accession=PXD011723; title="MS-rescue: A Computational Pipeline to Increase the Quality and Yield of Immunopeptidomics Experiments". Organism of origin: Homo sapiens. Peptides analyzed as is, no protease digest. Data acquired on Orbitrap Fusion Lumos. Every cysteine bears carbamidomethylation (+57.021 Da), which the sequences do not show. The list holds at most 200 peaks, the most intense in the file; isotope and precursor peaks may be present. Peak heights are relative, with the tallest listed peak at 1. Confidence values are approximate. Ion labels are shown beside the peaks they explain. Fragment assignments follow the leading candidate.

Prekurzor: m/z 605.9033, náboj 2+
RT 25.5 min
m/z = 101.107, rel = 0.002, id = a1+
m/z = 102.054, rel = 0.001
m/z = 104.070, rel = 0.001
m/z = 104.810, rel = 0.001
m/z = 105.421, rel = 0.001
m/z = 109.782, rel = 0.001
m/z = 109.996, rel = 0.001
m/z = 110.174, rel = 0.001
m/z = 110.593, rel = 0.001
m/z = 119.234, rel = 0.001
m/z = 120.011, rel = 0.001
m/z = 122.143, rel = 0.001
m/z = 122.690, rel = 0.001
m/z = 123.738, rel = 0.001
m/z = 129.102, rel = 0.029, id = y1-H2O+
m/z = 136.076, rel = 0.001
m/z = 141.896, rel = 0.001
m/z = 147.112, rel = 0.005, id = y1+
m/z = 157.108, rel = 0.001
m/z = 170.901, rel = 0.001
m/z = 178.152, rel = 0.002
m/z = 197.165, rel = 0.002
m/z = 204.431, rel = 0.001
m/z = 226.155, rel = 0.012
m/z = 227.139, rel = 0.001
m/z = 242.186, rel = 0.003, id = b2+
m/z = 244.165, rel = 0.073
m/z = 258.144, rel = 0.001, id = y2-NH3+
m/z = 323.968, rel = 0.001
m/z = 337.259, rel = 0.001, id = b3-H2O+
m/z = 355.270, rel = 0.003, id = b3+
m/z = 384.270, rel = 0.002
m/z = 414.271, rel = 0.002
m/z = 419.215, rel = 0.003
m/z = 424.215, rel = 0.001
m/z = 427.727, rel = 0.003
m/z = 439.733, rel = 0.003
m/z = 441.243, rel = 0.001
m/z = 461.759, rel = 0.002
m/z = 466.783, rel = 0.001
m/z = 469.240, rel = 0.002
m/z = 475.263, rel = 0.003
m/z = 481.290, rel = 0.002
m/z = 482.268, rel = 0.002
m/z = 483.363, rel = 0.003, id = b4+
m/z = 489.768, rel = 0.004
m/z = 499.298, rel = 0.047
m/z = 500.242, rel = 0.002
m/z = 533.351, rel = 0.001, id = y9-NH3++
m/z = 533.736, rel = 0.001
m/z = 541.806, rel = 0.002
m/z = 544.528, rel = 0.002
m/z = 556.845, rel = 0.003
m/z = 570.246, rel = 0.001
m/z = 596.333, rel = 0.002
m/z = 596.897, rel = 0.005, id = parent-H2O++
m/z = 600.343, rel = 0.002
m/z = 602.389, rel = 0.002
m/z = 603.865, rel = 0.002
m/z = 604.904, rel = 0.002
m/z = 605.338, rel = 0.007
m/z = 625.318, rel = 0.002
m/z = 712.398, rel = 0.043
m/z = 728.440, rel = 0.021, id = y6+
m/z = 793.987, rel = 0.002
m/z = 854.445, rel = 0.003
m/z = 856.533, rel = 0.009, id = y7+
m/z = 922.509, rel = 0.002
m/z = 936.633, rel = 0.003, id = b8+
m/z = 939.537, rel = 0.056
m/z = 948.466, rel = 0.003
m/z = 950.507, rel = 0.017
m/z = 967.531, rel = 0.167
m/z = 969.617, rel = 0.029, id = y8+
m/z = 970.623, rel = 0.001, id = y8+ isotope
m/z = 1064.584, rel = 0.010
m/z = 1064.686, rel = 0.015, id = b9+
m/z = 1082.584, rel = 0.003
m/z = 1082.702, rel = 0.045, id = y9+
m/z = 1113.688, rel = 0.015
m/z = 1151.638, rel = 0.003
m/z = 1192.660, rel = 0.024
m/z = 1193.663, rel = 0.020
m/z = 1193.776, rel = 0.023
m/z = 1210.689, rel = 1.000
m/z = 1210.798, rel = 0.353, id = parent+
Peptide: KLLKPRSIQK (0.80) or KIIKHFIKIA (0.10)
Observed mass: 1209.792 Da